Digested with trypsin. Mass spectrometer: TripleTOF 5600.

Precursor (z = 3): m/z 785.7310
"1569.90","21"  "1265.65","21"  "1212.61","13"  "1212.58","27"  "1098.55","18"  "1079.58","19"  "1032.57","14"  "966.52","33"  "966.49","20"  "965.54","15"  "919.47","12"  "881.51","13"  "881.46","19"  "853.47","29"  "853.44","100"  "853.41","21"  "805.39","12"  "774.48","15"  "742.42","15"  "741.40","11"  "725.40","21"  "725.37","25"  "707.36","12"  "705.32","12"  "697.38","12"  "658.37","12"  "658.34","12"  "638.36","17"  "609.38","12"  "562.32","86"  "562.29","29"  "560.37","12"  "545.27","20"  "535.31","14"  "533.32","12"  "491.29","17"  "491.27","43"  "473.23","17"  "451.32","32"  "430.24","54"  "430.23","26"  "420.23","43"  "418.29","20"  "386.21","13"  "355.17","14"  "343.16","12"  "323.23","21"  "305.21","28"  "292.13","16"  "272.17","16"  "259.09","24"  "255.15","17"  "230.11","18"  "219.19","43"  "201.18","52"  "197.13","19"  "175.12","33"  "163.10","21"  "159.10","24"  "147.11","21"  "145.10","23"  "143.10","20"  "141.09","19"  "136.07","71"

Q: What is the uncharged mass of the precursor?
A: With 1.00728 as the proton mass, (m/z − 1.00728) × 3 = 2354.171 Da.

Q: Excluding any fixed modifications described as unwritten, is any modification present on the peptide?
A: Yes, the peptide carries an iTRAQ 8-plex tag on the N-terminus and oxidation on M12.

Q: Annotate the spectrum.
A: y1 (175.12); y2 (272.17); y4 (430.24); y5 (545.27); y6 (658.34); y7 (805.39); b2 (491.27); b3 (562.32); b4 (725.37); b5 (853.44); b6 (966.52); b7 (1079.58); y2-NH3 (255.15); y11-CH4SO (1212.58); b4-H2O (707.36); a4 (697.38); immonium Y (136.07)

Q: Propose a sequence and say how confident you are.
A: (itraq8)-DAAYQIINDELM(ox)LDGTPR
Reliability: 99%

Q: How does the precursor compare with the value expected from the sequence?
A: Taking 785.7316 as the calculated m/z, the error equals -0.8 ppm.

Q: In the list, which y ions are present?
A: y1, y2, y4, y5, y6 and y7.

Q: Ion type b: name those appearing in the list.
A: b2, b3, b4, b5, b6 and b7.

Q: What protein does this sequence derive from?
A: Glutamate decarboxylase (Ahy_B05g075661, A0A444Z1P6), residues 43 to 60; the same sequence is also encoded elsewhere (other genes: 2).